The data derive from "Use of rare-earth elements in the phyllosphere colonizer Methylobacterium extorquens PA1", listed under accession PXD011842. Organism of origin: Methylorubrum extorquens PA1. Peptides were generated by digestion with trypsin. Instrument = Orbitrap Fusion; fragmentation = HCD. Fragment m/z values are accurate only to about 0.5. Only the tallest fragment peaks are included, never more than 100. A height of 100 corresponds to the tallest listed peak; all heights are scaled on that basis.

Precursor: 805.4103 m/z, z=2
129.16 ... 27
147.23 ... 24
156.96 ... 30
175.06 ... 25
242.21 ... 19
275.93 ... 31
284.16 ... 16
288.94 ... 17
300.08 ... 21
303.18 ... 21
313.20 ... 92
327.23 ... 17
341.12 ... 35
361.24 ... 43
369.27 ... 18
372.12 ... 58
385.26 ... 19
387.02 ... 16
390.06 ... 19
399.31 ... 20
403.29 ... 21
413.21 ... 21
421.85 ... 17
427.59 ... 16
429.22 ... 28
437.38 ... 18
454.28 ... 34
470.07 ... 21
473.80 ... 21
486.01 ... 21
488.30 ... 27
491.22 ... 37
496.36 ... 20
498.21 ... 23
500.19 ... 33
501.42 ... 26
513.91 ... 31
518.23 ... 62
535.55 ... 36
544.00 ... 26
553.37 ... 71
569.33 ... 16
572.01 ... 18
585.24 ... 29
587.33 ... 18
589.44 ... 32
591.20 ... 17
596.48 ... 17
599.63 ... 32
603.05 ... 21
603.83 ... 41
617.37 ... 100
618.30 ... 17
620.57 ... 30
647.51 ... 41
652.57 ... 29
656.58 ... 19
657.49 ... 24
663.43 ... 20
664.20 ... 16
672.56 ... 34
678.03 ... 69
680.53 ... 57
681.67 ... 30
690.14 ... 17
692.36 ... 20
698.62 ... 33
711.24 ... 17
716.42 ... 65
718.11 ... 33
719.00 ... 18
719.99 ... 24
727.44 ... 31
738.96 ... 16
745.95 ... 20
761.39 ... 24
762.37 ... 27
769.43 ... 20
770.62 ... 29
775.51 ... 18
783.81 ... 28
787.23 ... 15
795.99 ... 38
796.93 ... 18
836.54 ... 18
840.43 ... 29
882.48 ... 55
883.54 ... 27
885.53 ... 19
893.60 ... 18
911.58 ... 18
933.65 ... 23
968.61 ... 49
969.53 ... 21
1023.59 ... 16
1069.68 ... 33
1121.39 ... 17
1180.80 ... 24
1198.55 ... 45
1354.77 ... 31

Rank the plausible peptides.
- (carb)-IVGVETGAC(cam)PHTAVR: highly likely, 85%
- anything else: less likely, 15%

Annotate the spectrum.
mz,ion
129.16,a1
313.20,b3
535.55,y10(2+)
663.43,y6-17
678.03,y13(2+)
680.53,y6
681.67,y6 isotope
727.44,y14(2+)
770.62,b8
795.99,precursor-18(2+)
840.43,y7
893.60,y8-18
911.58,y8
968.61,y9
969.53,y9 isotope
1069.68,y10
1198.55,y11
1354.77,y13

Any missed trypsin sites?
None present.

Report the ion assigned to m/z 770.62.
mz=770.62; ion=b8; description=the first 8 residues (IVGVETGA), charge 1+